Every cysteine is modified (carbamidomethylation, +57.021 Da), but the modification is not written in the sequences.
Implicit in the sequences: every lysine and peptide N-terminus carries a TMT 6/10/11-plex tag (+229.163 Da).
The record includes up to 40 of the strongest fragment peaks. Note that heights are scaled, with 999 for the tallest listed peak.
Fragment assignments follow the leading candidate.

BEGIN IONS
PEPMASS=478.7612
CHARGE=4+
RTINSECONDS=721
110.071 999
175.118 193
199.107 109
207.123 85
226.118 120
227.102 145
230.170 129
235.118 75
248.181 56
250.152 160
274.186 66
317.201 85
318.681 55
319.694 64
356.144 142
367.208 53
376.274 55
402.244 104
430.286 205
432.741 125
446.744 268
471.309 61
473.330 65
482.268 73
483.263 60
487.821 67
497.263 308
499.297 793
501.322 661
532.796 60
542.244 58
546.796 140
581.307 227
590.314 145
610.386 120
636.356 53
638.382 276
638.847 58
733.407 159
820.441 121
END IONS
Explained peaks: 175.118 (y(1) +R) | 274.186 (y(2) +V) | 402.244 (y(3) +Q) | 499.297 (y(4) +P) | 250.152 (y(4)++) | 636.356 (y(5) +H) | 318.681 (y(5)++) | 733.407 (y(6) +P) | 367.208 (y(6)++) | 820.441 (y(7) +S) | 317.201 (b(1) +S) | 430.286 (b(2) +I) | 501.322 (b(3) +A) | 638.382 (b(4) +H) | 319.694 (b(4)++) | 432.741 (b(6)++ +PE) | 497.263 (b(7)++ +E) | 546.796 (b(8)++ +V) | 590.314 (b(9)++ +S) | 482.268 (y(4)-NH3) | 581.307 (b(9)-H2O++) | 473.330 (a(3)) | 610.386 (a(4)) | 199.107 (int PE-CO) | 207.123 (int HP-CO) | 226.118 (int PQ) | 227.102 (int PE) | 235.118 (int HP) | 356.144 (int PEE) | 542.244 (int PEEVS) | 110.071 (H immonium) | 230.170 (intact tag)
Peptide: SIAHPEEVSPHPQVR - confident, 99%
Modifications: only the fixed ones
Molecular formula: C81[13C]4H135N24[15N]O25
Calculated mass: 1911.0165 Da
Error: -0.4 ppm
Intensity explained: 90%
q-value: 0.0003
Protein: ZZ-type zinc finger-containing protein 3 (ZZZ3, F1NID3)
Position in protein: 32-46
Order not shown by the fragments: P5-E6

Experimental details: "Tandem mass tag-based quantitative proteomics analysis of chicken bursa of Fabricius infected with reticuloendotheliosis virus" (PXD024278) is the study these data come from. Organism(s): Gallus gallus. Sample conditions: strain: specific-pathogen-free chicken; material: bursa of Fabricius; fraction: 8. For digestion, trypsin was used. Data were collected with HCD fragmentation on Q Exactive Plus.